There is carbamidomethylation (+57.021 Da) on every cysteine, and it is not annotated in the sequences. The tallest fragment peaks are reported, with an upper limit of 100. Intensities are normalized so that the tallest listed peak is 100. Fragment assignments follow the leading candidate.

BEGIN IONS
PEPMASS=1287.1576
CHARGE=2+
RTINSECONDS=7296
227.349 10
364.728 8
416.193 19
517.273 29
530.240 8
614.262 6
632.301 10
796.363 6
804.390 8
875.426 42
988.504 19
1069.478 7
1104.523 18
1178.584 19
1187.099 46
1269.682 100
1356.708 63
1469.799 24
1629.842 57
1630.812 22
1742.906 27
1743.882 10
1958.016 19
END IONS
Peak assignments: 416.193 internal PGFN, 517.273 y4, 530.240 internal PGFNN, 632.301 y5, 804.390 y7, 875.426 y8, 988.504 y9, 1104.523 b10, 1178.584 y22-NH3++, 1187.099 y22++, 1269.682 y12, 1356.708 y13, 1469.799 y14, 1629.842 y15, 1742.906 y16, 1958.016 y18
Proposed sequence: SLPGFNNTLCLSPALIATADNIDR
Confidence in the match: 0.99
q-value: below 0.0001
Source protein: Hypotaurine/taurine--pyruvate aminotransferase (hpa/tpa, A1B9Z3)
Location: 422-445
Taxon: Paracoccus denitrificans
Observed mass: 2572.301 Da
Order taken from the database: S1-L2, P3-N6, N7-T8, P13-L15, T18-A19, N21-R24

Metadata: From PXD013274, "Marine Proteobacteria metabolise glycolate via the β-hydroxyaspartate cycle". The specimen is from Paracoccus denitrificans PD1222. Experimental condition: strain: PD1222; material: cells; time: mid-exponential phase; extract: SDS lysate, tryptic peptides (SP3). The protease here was trypsin. Data were collected on Q Exactive.